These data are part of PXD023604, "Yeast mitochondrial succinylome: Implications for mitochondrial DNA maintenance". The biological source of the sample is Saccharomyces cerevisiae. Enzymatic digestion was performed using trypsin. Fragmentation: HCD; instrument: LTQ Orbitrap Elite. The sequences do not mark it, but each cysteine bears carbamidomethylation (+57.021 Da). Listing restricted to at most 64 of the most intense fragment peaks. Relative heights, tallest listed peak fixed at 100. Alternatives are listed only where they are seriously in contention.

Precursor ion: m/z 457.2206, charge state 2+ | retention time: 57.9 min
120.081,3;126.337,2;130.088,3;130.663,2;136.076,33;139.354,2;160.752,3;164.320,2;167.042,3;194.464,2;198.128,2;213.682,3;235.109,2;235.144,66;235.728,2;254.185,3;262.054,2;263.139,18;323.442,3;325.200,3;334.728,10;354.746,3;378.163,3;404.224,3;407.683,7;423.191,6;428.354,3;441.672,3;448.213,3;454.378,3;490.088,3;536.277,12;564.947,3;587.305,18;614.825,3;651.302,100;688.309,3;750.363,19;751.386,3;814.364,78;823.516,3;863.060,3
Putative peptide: VYDLM[Oxidation]EK (95%)
PTMs: oxidation on M5
Molecular formula: C40H64N8O14S
Calculated monoisotopic mass: 912.4263 Da
Mass error: +0.4 ppm
Explained intensity: 81%
Bond coverage: 4 of 6
Protein match: Alcohol dehydrogenase 3, mitochondrial (ADH3, P07246)
Protein positions: 356-362
Fragment ions: y3 (423.191), y4 (536.277), y5 (651.302), y6 (814.364), y6^2 (407.683), b2 (263.139), b3 (378.163), y1-17 (130.088), y5-64 (587.305), y6-64 (750.363), a2 (235.144), parent-18^2 (448.213), imm Y (136.076)